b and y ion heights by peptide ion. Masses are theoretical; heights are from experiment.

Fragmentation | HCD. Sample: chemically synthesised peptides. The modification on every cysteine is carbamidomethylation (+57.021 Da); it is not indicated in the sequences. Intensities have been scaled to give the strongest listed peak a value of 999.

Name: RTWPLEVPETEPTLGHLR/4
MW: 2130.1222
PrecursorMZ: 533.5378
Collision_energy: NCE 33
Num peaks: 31
175.119 60 y1
213.135 20 y3²⁺
222.621 10 b3²⁺
241.645 30 y4²⁺
258.156 50 b2
271.148 130 b4²⁺
288.203 40 y2
298.187 20 y5²⁺
308.175 10 y8³⁺
327.690 20 b5²⁺
392.211 40 b6²⁺
397.238 170 y7²⁺
417.223 290 y11³⁺
425.262 60 y3
444.235 230 b3
482.283 260 y4
512.283 30 y9²⁺
541.288 10 b4
576.804 40 y10²⁺
595.367 120 y5
625.330 350 y11²⁺
654.372 240 b5
674.865 10 y12²⁺
696.415 60 y6
783.415 999 b6
793.468 679 y7
882.483 160 b7
922.510 90 y8
1023.558 230 y9
1152.601 70 y10
1249.654 10 y11

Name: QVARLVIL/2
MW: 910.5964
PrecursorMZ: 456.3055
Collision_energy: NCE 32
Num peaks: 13
132.102 723 y1
228.134 66 b2
245.186 368 y2
284.682 92 b5²⁺
334.216 79 b6²⁺
390.758 145 b7²⁺
455.272 92 b4
568.357 250 b5
613.440 53 y5
667.425 789 b6
684.477 999 y6
780.509 250 b7
783.545 158 y7

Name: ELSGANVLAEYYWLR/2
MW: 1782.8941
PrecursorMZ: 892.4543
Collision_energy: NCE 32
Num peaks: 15
175.119 200 y1
243.134 40 b2
288.203 60 y2
474.282 130 y3
572.267 30 b6
637.346 120 y4
671.336 50 b7
800.409 260 y5
929.452 290 y6
1000.489 669 y7
1113.573 999 y8
1212.641 280 y9
1326.684 370 y10
1454.743 120 y12
1541.775 180 y13

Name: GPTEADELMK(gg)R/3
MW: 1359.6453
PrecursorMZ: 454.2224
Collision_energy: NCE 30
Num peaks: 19
155.081 220 b2
175.119 200 y1
256.129 90 b3
274.652 60 y3²⁺
331.194 60 y4²⁺
385.172 50 b4
417.257 460 y2
453.229 20 y6²⁺
456.209 30 b5
488.748 30 y7²⁺
548.297 999 y3
571.236 100 b6
603.793 30 y9²⁺
661.381 300 y4
700.278 80 b7
790.424 90 y5
813.362 20 b8
905.451 100 y6
976.488 160 y7